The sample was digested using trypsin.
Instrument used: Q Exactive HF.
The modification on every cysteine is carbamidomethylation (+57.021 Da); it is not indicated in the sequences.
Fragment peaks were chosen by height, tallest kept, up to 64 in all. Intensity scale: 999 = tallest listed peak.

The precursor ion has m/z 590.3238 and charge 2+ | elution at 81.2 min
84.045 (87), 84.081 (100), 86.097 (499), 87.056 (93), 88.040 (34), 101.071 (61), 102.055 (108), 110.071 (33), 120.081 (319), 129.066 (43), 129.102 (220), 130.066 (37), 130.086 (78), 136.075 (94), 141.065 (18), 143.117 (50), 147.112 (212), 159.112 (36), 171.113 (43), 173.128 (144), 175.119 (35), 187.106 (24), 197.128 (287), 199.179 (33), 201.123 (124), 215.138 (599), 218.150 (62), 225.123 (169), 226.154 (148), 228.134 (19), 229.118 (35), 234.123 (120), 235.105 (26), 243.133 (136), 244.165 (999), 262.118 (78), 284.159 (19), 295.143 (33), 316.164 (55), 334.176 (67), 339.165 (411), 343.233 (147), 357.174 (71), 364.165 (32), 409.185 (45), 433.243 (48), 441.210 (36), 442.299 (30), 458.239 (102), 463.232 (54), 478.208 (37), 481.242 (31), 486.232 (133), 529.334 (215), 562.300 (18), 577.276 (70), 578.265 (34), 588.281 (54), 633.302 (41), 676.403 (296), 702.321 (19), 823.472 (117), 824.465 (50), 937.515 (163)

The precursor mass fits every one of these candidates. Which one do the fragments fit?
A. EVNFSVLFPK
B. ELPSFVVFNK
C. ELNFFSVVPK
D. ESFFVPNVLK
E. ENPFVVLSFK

Candidate C. Counting the matched b and y ions gives 3 for A, 3 for B, 10 for C, 1 for D and 1 for E.

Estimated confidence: almost certain, 99%
Assigned peaks:
y1	147.112
y2	244.165
y3	343.233
y4	442.299
y5	529.334
y6	676.403
y7	823.472
y8	937.515
b2	243.133
b3	357.174
y1-H2O	129.102
y1-NH3	130.086
y2-H2O	226.154
b2-H2O	225.123
b3-H2O	339.165
b4-H2O	486.232
b5-H2O	633.302
a1	102.055
a2	215.138
SV-CO internal	159.112
SV internal	187.106
VP internal	197.128
LN internal	228.134
NF-CO internal	234.123
FS internal	235.105
NF internal	262.118
FF internal	295.143
FSV-H2O internal	316.164
FSV internal	334.176
NFF internal	409.185
FSVV internal	433.243
FFSV internal	481.242
imm(E-H2O)	84.045
imm(K-NH3)	84.081
imm(L/I)	86.097
imm(N)	87.056
imm(F)	120.081